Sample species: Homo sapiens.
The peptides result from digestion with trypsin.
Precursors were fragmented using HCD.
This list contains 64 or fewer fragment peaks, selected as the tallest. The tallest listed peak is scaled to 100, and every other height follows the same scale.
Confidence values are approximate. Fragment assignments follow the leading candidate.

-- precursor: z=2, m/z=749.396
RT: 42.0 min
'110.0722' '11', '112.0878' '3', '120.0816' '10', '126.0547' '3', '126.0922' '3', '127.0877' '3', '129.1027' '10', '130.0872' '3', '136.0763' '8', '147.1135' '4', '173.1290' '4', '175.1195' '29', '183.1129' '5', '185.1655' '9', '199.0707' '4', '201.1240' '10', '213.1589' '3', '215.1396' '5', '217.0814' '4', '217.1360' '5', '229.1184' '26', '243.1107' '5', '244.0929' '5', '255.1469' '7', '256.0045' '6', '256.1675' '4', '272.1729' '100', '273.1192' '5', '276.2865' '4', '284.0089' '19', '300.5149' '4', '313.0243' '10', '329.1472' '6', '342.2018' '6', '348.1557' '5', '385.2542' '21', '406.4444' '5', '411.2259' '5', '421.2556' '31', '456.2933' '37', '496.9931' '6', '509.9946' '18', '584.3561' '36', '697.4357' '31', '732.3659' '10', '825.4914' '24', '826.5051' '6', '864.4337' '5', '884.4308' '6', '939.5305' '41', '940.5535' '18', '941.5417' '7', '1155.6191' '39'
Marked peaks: 175.1195 = y_1, 272.1729 = y_2, 385.2542 = y_3, 456.2933 = y_4, 584.3561 = y_5, 697.4357 = y_6, 825.4914 = y_7, 939.5305 = y_8, 1155.6191 = y_10, 229.1184 = b_2, 342.2018 = b_3, 255.1469 = y_2-17, 411.2259 = b_4-18, 201.1240 = a_2, 199.0707 = internal SE-18, 217.0814 = internal SE, 243.1107 = internal NQ, 244.0929 = internal EN, 112.0878 = immonium R-17
Best hit: LDLSENQIQAIPR picked at isotope +1
Estimated confidence: 90%
PTMs: none
Formula: C64H109N19O22
Theoretical neutral mass: 1495.7995 Da
Explained intensity: 63%
Bond coverage: 10 of 12
Measured neutral mass: 1496.777 Da (M+1 peak)
Residues the ladder does not order: L1-D2, S4-E5